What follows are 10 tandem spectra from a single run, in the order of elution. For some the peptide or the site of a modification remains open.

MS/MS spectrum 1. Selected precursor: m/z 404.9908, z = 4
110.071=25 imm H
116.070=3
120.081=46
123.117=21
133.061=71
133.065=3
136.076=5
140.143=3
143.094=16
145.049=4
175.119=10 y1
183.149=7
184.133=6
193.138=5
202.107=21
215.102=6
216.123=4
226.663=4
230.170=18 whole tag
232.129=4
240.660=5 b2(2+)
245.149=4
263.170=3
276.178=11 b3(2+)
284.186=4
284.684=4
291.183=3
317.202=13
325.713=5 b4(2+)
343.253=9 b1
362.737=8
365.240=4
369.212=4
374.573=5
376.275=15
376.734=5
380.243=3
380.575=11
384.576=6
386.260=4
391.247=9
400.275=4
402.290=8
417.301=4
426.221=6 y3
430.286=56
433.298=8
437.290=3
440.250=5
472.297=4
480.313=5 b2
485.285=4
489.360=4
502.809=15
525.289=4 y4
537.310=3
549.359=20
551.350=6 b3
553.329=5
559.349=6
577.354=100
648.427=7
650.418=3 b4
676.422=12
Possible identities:
* [TMT6plex]-LHAVVETLVNHR | 90%
Calculated mass: 1615.9361 Da | Error: -1.2 ppm | Matched intensity: 15% | Protein's organism: Mus musculus | Neutral mass: 1615.934 Da | Residues the ladder does not order: V5-L8, N10-H11

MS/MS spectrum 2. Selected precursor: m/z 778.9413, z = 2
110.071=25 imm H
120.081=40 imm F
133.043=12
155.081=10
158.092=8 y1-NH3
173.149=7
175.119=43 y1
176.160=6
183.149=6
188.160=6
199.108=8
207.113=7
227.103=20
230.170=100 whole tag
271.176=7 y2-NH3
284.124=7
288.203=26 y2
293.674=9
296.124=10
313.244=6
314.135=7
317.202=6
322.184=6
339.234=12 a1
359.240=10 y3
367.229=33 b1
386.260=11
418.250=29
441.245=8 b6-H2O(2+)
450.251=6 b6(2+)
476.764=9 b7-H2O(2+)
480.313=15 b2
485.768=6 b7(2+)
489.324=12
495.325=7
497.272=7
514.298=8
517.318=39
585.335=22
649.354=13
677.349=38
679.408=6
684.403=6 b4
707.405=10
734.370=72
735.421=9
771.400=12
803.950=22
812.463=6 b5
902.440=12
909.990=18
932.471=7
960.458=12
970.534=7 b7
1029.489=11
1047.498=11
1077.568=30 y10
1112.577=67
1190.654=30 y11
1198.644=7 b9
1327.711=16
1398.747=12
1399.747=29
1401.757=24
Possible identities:
* [TMT6plex]-HLGFQSAVEALR | 99%
Calculated mass: 1555.8674 Da | Error: +0.4 ppm | Matched intensity: 39% | Protein's organism: Mus musculus | Neutral mass: 1555.868 Da | Residues the ladder does not order: G3-F4, V8-E9
Looks chimeric with: [TMT6plex]-STVC[Carbamidomethyl]GPESFTPDHK[TMT6plex]PLMGEAPELR (4+), giving b2 418.250, y4 514.298, b3 517.318, y5 585.335, b4 677.349, b5 734.370, y7 771.400, y8 902.440, b8 1047.498, y10 1112.577

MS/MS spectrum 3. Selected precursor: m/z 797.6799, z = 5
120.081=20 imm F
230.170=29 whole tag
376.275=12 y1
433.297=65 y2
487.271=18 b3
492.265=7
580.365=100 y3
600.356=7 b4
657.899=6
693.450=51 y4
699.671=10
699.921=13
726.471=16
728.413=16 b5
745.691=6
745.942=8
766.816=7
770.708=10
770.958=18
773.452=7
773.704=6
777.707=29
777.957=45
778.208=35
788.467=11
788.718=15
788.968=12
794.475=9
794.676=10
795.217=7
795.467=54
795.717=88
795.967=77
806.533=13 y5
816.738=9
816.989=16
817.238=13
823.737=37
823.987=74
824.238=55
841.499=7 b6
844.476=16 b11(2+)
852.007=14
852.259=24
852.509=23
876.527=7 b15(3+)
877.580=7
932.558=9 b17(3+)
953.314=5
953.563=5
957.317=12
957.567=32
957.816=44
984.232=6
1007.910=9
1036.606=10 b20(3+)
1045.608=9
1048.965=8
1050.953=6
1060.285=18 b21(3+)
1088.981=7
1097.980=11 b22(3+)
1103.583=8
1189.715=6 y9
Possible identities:
* [TMT6plex]-AADLQIQMTK[TMT6plex]EPQK[TMT6plex]K[TMT6plex]PAPSQALLFGK[TMT6plex] | 99%
Calculated mass: 3983.3620 Da | Error: +0.3 ppm | Matched intensity: 31% | Neutral mass: 3983.363 Da | Residues the ladder does not order: A1-D3, Q7-E11, P12-K15, P16-A17, P18-Q20

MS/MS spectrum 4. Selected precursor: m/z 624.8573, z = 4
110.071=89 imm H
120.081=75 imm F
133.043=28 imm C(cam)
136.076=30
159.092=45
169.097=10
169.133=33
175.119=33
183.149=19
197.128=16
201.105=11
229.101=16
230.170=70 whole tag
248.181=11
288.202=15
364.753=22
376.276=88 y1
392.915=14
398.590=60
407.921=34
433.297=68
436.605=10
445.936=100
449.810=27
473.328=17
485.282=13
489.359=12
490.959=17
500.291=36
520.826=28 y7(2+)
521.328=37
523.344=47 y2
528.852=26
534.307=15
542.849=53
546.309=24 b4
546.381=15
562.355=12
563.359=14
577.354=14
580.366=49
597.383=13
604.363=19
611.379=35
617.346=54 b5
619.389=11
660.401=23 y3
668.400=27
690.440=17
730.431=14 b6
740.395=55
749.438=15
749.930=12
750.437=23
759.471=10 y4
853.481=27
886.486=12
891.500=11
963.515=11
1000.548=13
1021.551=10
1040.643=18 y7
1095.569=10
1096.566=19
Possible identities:
* [TMT6plex]-ASSAALSC[Carbamidomethyl]SPVPVPAIVHFK[TMT6plex] | 90%
Calculated mass: 2495.3976 Da | Error: +1.0 ppm | Matched intensity: 31% | Protein's organism: Mus musculus | Neutral mass: 2495.400 Da | Residues the ladder does not order: A1-A4, S7-V13, P14-I16

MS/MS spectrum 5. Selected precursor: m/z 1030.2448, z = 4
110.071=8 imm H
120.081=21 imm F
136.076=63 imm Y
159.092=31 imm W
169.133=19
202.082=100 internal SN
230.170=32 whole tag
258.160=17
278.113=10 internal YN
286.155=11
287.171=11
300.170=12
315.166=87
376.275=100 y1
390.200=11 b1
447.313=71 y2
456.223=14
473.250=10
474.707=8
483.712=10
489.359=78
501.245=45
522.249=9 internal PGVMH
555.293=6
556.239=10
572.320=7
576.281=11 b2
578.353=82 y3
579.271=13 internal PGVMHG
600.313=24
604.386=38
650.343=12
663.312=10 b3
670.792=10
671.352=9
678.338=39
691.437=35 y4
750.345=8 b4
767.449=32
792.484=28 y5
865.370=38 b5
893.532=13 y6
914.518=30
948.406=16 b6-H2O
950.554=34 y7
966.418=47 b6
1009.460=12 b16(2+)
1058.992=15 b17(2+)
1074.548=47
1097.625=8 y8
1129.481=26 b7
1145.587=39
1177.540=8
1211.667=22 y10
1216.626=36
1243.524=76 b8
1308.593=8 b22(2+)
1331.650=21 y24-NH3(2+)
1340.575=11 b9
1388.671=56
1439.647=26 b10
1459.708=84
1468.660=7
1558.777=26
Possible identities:
* [TMT6plex]-C[Carbamidomethyl]WSSDTYNPVPGVMHGVPSSNNYQGGFGTTLMAK[TMT6plex] | 99%
Calculated mass: 4116.9538 Da | Error: -0.9 ppm | Matched intensity: 55% | Protein's organism: Mus musculus | Neutral mass: 4116.950 Da | Residues the ladder does not order: P11-G16, P18-N22, Y23-Q24

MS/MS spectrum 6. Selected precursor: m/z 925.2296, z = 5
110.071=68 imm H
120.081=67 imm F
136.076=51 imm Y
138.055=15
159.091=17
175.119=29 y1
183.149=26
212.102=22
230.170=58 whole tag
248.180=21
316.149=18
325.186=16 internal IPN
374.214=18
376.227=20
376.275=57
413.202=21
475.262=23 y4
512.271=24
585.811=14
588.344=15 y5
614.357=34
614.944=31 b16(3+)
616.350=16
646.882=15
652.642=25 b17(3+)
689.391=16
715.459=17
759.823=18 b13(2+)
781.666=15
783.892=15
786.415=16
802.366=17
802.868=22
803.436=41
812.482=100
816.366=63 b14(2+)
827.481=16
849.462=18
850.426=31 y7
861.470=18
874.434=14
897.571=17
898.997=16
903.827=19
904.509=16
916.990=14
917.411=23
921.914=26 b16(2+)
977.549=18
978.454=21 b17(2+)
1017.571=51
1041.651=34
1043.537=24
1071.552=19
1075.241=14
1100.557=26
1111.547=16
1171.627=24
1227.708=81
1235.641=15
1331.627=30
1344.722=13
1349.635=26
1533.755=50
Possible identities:
* [TMT6plex]-MAC[Carbamidomethyl]GGHGYSHSSGIPNIYVTFTPAC[Carbamidomethyl]TFEGENTVMMLQTAR | 60%
Neutral mass: 4621.112 Da

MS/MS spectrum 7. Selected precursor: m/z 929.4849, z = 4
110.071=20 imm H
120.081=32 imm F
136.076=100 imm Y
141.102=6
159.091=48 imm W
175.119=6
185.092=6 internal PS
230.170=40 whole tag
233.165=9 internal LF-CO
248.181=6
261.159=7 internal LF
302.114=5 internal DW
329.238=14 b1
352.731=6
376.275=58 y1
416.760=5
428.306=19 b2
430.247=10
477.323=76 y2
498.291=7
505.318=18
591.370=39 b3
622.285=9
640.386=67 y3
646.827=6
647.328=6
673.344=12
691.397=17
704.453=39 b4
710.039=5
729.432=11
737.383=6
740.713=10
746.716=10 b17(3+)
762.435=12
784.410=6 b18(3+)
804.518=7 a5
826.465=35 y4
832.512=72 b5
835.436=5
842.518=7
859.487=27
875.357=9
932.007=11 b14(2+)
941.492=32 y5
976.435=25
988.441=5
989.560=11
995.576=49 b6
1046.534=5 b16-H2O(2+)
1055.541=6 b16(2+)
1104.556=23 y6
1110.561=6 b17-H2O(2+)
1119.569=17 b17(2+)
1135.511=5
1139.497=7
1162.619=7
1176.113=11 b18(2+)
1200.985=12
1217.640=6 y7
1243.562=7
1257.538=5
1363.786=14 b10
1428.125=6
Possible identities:
* [TMT6plex]-VVYLQYPSLAPHHQC[Carbamidomethyl]SQLFLYDWYTK[TMT6plex] | 99%
Calculated mass: 3713.9110 Da | Error: -0.1 ppm | Matched intensity: 75% | Protein's organism: Mus musculus | Neutral mass: 3713.910 Da | Residues the ladder does not order: P7-A10, P11-Q14, C15-S16

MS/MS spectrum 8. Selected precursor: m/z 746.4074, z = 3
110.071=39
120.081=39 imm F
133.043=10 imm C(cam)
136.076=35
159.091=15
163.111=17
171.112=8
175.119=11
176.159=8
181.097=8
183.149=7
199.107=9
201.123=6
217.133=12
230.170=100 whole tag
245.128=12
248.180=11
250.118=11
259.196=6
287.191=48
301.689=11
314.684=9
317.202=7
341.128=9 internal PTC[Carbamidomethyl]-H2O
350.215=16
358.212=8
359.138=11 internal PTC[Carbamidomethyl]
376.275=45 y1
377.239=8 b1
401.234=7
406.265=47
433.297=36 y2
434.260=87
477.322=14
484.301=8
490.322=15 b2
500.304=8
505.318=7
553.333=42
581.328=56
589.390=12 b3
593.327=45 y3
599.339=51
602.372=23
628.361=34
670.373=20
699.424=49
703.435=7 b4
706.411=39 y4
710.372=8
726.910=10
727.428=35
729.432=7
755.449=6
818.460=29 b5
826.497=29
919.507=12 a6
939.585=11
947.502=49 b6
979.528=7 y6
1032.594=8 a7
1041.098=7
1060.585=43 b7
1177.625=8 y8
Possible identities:
* [TMT6plex]-FIVNDELPTC[Carbamidomethyl]ILC[Carbamidomethyl]GK[TMT6plex] | 99%
Calculated mass: 2236.2001 Da | Error: +0.1 ppm | Matched intensity: 38% | Protein's organism: Mus musculus | Neutral mass: 2236.200 Da | Residues the ladder does not order: P8-T9, C10-I11

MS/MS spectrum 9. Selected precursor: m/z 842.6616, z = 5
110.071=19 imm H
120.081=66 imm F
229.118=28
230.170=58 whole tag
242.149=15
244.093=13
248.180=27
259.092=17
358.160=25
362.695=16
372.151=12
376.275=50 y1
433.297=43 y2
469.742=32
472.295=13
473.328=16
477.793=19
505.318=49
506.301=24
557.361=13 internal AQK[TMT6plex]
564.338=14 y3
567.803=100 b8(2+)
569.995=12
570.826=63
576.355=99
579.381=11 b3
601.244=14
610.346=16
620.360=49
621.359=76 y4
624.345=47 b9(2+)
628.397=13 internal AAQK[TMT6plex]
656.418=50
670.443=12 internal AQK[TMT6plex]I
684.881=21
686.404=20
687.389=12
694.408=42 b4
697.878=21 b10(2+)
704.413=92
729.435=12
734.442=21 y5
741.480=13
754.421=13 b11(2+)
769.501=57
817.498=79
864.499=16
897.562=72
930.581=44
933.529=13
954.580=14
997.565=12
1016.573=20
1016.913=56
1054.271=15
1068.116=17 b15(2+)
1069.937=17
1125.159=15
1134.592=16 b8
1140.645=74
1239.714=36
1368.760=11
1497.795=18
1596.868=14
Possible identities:
* [TMT6plex]-HLVDPIDDIFLAAQK[TMT6plex]IPGISSTGVGDGGNELGMGK[TMT6plex] | 90%
Calculated mass: 4208.2760 Da | Error: -1.0 ppm | Matched intensity: 32% | Protein's organism: Mus musculus | Neutral mass: 4208.272 Da | Residues the ladder does not order: H1-V3, P5-D8, A12-K15, I16-E30

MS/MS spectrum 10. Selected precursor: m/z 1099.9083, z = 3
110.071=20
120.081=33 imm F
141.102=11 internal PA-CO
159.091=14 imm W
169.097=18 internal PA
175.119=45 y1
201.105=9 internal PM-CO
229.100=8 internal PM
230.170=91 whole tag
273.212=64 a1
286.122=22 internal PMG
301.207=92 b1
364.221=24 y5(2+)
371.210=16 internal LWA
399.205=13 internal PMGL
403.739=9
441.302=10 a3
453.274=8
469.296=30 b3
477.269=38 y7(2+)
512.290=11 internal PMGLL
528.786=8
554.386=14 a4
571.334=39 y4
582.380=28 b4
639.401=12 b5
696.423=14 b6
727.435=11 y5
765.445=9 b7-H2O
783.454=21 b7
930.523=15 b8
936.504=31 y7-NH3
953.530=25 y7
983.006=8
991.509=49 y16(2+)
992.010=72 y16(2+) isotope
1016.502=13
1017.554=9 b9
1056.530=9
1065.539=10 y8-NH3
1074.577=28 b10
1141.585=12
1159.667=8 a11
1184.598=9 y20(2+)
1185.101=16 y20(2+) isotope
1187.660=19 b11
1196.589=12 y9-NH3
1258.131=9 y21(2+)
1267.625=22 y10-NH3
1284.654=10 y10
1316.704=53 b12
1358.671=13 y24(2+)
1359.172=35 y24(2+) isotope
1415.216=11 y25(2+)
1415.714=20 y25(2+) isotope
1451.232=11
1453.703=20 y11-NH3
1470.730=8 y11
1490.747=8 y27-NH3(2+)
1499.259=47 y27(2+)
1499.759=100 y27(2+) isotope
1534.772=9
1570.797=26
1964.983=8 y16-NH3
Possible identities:
* [TMT6plex]-APALGGSFSGLEPMGLLWAMEPERPLWR | 99%
Calculated mass: 3296.7041 Da | Error: -0.3 ppm | Matched intensity: 91% | Protein's organism: Mus musculus | Neutral mass: 3296.703 Da | Residues the ladder does not order: P2-A3, P13-L17, A19-E21, P22-E23, P25-W27

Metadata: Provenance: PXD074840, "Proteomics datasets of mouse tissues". Species of origin: Mus musculus. Experimental condition: strain: C57BL/6N; sex: male and female mixed in TMT set. The sample was digested using trypsin. Acquisition: HCD on Orbitrap Exploris 240.